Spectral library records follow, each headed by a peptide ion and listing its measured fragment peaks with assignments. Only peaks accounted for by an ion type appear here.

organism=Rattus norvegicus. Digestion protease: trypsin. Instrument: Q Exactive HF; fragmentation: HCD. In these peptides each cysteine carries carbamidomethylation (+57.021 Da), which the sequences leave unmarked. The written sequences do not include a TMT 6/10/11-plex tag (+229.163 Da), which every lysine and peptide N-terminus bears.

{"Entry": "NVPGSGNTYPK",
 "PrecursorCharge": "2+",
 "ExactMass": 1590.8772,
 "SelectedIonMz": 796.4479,
 "m_z": [1248.699,1149.612,1132.586,1119.562,1101.544,1091.574,1052.563,995.532,956.497,908.506,855.461,787.939,787.437,741.423,737.440,684.394,636.393,575.311,540.337,473.329,443.282,415.287,376.277,344.213,230.171,136.076],
 "abundance": [5,78,2,18,3,5,7,3,8,4,4,21,11,3,5,4,10,8,3,78,100,43,9,56,34,6],
 "label": ["y10","y9","y9-NH3","b9","b9-H2O","a9","y8","y7","b8","y6","b7","precursor-NH3^2+","precursor-H2O^2+","b6","y4","b5","y3","y9^2+","b3","y2","b2","a2","y1","b1","intact tag","immonium Y"]}
Conf.: secure, 99%

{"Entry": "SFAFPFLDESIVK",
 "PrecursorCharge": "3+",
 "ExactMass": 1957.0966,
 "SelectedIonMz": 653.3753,
 "m_z": [1352.668,1154.610,1039.584,926.503,919.533,804.507,682.378,675.461,588.430,535.308,475.345,473.240,464.268,376.276,245.129,245.077,230.171,229.118,217.134,120.081,102.055],
 "abundance": [10,5,4,35,9,5,88,21,15,24,100,20,6,87,8,9,21,5,10,27,4],
 "label": ["b10-H2O","b8","b7","b6","y6","y5","b4","y4","y3","b3","y2","int. PFLD","b2","y1","int. FP","int. DE","intact tag","int. LD","int. FP-CO","immonium F","immonium E"]}
Conf.: secure, 99%

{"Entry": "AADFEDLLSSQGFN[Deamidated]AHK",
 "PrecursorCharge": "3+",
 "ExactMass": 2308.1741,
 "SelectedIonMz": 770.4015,
 "m_z": [1205.597,1173.586,1118.561,1104.583,991.500,903.494,878.411,846.465,764.392,763.376,699.400,634.342,603.307,584.374,513.335,507.760,487.268,452.247,423.735,376.276,350.204,292.690,257.171,230.170,216.098,201.123,120.081,110.072,102.055,101.071],
 "abundance": [18,8,8,30,72,39,100,14,14,13,52,15,12,45,43,13,26,16,11,92,23,27,29,60,9,9,39,28,9,10],
 "label": ["y9","b9-H2O","y8","b8","b7","y6","b6","y5","precursor-H2O^3+","b5","y4","b4","y9^2+","y3","y2","y7-NH3^2+","b3","y6^2+","y5^2+","y1","y4^2+","y3^2+","y2^2+","intact tag","int. SQ","int. LS","immonium F","immonium H","immonium E","immonium Q"]}
Conf.: secure, 99%

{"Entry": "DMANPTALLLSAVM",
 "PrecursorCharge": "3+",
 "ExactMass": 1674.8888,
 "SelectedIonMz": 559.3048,
 "m_z": [1043.537,930.461,841.396,661.318,547.273,476.238,302.151,249.128,230.171,150.059,104.053],
 "abundance": [25,35,6,72,25,8,8,20,13,100,31],
 "label": ["b8","b7","b6-H2O","b4","b3","b2","y3-H2O","y2","intact tag","y1","immonium M"]}
Conf.: secure, 99%